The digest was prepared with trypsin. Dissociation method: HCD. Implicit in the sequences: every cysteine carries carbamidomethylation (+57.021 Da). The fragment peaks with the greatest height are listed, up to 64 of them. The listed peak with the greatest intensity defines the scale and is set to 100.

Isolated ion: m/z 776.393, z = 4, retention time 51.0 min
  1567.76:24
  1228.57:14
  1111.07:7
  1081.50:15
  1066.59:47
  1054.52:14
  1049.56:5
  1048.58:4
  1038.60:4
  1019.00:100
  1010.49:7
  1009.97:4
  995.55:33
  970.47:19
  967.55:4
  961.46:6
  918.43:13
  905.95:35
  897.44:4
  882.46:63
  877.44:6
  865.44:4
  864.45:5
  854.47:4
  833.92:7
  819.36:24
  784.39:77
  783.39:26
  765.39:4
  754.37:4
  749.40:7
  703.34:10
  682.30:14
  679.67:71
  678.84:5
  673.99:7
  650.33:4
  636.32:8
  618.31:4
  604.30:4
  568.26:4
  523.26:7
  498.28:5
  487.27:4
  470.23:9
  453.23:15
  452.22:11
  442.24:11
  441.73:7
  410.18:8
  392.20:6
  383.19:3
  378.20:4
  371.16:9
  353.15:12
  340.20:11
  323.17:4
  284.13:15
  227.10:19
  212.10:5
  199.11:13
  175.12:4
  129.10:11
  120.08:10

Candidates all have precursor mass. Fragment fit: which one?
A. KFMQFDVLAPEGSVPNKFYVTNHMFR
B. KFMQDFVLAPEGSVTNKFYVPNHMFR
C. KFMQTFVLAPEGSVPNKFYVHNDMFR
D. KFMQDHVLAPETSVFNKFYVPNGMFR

C, KFMQTFVLAPEGSVPNKFYVHNDMFR. How many b and y ions match? 2 for A, 2 for B, 31 for C and 2 for D.

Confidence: very high, 99%
Marked peaks:
- 120.08: Imm-F
- 175.12: y1
- 199.11: internal-PE-CO
- 212.10: internal-PN
- 227.10: internal-PE
- 284.13: internal-PEG
- 340.20: internal-PNK
- 371.16: internal-PEGS
- 383.19: b6-H2O++
- 392.20: b6++
- 410.18: y6++
- 441.73: b7++
- 453.23: y3
- 470.23: internal-PEGSV
- 487.27: internal-PNKF
- 498.28: b8++
- 523.26: y12+++
- 568.26: y4
- 604.30: y15+++
- 618.31: b5-H2O
- 636.32: b5
- 650.33: internal-PNKFY
- 678.84: y10++
- 679.67: y17+++
- 682.30: y5
- 703.34: y18+++
- 749.40: internal-PNKFYV
- 765.39: b6-H2O
- 783.39: b6
- 784.39: y12++
- 819.36: y6
- 833.92: y13++
- 854.47: a7
- 864.45: b7-H2O
- 865.44: b7-NH3
- 877.44: y14++
- 882.46: b7
- 897.44: y15-NH3++
- 905.95: y15++
- 918.43: y7
- 961.46: y16-H2O++
- 967.55: a8
- 970.47: y16++
- 995.55: b8
- 1010.49: y17-NH3++
- 1019.00: y17++
- 1048.58: b9-H2O
- 1049.56: b9-NH3
- 1054.52: y18++
- 1066.59: b9
- 1081.50: y8
- 1111.07: y19++
- 1228.57: y9
- 1567.76: y12